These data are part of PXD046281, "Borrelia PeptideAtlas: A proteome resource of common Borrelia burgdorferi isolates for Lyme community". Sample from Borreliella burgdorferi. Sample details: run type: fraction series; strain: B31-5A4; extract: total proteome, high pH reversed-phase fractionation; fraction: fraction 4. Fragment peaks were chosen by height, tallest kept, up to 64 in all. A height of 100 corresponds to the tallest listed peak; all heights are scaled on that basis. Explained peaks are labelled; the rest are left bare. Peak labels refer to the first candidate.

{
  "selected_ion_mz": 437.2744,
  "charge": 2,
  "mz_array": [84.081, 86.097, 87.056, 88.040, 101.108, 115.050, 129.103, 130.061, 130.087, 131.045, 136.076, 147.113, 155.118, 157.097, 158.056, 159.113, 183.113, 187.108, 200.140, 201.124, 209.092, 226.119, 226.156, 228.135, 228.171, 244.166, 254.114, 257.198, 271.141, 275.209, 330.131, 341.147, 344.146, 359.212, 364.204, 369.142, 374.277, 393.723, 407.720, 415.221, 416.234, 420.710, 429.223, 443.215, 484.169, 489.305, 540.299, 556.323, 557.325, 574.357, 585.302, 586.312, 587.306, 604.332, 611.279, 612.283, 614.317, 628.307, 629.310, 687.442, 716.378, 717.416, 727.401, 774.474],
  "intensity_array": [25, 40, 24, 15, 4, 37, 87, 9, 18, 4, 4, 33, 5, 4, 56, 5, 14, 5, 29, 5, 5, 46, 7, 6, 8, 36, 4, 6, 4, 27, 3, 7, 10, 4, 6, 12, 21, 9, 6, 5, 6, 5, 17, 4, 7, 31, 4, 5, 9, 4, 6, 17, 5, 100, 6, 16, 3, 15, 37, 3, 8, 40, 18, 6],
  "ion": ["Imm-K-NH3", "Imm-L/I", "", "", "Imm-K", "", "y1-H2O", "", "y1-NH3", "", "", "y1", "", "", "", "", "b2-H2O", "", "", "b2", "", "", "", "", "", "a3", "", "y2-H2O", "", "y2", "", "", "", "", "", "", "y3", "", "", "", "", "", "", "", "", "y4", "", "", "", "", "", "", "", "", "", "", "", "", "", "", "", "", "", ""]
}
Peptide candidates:
- SLALN[+0.9840]VKK - secure
Elemental formula: C39H72N10O12; Theoretical neutral mass: 872.5331 Da; Mass error: +1.3 ppm; Intensity explained: 34%; Precursor neutral mass: 872.534 Da